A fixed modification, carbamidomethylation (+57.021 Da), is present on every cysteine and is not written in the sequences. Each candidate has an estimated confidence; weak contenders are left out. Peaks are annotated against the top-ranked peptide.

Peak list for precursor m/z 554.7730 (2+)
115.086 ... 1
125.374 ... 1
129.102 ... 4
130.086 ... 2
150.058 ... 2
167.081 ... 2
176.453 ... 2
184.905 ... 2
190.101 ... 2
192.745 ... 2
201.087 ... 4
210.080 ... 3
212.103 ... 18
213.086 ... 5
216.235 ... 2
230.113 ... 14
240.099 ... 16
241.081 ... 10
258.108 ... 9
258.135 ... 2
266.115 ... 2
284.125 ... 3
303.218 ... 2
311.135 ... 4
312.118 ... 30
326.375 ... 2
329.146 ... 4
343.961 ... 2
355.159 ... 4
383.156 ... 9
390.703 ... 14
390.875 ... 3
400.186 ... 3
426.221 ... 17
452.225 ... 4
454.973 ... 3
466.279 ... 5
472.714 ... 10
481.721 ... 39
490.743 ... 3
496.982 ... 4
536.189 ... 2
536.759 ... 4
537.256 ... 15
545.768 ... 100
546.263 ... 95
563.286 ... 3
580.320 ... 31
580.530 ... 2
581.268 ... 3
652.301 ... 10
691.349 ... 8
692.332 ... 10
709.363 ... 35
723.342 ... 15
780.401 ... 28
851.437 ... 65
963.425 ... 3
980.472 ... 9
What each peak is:
466.279	y3+
580.320	y4+
709.363	y5+
780.401	y6+
390.703	y6++
851.437	y7+
426.221	y7++
980.472	y8+
490.743	y8++
258.108	b2+
329.146	b3+
400.186	b4+
481.721	b8++
129.102	y1-H2O+
130.086	y1-NH3+
691.349	y5-H2O+
692.332	y5-NH3+
240.099	b2-H2O+
241.081	b2-NH3+
311.135	b3-H2O+
312.118	b3-NH3+
383.156	b4-NH3+
472.714	b8-H2O++
230.113	a2+
545.768	precursor-H2O++
546.263	precursor-NH3++
201.087	int EA
Leading candidate: QEAAENYRK
Estimated probability: 0.99
Modifications: none
Formula: C46H73N15O17
Error: +0.5 ppm
Matched intensity: 82%
From protein: Probable E3 ubiquitin-protein ligase TRIML2 (TRIML2, Q8N7C3)
Protein positions: 56-64
Taxon: Homo sapiens

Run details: The sample comes from Homo sapiens. Tandem mass spectra were obtained by HCD.